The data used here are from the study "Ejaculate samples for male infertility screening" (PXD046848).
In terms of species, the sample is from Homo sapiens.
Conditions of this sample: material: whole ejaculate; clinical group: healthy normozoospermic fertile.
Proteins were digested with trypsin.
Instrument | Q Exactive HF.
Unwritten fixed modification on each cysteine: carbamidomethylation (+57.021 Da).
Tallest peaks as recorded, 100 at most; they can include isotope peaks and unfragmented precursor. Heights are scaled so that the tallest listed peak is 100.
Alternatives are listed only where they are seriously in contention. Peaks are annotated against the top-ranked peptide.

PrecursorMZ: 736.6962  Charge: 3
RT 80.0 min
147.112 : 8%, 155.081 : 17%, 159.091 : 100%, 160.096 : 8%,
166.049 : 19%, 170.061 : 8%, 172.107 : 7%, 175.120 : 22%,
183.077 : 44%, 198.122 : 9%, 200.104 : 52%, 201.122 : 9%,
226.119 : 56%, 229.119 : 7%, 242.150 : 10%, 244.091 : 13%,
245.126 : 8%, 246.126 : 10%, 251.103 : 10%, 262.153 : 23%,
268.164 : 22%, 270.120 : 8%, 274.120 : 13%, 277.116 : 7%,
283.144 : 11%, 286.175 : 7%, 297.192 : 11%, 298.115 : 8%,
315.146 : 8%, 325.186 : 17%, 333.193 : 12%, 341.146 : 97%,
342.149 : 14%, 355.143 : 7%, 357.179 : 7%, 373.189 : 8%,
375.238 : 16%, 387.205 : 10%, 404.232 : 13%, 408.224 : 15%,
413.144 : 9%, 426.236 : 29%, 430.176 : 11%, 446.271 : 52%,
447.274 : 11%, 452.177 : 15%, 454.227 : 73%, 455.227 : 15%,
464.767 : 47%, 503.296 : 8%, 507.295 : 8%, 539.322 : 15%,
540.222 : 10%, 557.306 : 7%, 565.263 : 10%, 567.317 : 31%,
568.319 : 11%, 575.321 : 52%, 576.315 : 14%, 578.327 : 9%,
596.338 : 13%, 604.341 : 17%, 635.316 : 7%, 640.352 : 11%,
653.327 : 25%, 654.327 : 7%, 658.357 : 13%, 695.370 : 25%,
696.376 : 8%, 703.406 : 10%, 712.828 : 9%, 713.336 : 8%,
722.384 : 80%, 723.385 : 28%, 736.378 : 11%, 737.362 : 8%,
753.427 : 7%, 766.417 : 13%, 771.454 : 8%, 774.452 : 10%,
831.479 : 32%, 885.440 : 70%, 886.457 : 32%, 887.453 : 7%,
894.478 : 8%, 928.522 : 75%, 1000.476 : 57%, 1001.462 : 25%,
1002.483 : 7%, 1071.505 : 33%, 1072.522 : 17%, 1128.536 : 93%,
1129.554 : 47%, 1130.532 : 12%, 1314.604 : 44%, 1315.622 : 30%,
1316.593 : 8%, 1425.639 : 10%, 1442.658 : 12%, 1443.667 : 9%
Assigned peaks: 175.120 y1, 262.153 y2, 375.238 y3, 446.271 y4, 575.321 y5, 722.384 y6, 885.440 y7, 1000.476 y8, 1071.505 y9, 1128.536 y10, 1314.604 y11, 1442.658 y12, 200.104 b2, 653.327 b6, 766.417 b7, 894.478 b8, 245.126 y2-NH3, 557.306 y5-H2O, 1425.639 y12-NH3, 712.828 y12-H2O 2+, 183.077 b2-NH3, 635.316 b6-H2O, 172.107 a2, 198.122 internal QP-CO, 201.122 internal LS, 226.119 internal QP, 229.119 internal DL, 242.150 internal IQ, 315.146 internal QW, 341.146 internal PQD, 357.179 internal QDL, 430.176 internal WGAD, 567.317 internal PQDLI, 695.370 internal PQDLIQ, 159.091 imm W, 160.096 imm W 13C, 342.149 internal PQD 13C, 447.274 y4 13C, 568.319 internal PQDLI 13C, 654.327 b6 13C, 696.376 internal PQDLIQ 13C, 713.336 y12-H2O 2+ 13C, 723.385 y6 13C, 1443.667 y12 13C
Candidates, best first:
1. AQPQDLIQWGADYFEALSR: confident, 99%
PTMs: none; Calculated mass: 2207.0647 Da; Share of listed intensity explained: 57%; Cleavages seen: 14 of 18; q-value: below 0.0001; Taxon: Homo sapiens; Precursor neutral mass: 2207.067 Da; Residues whose order the peaks leave open: A1-Q2, P3-L6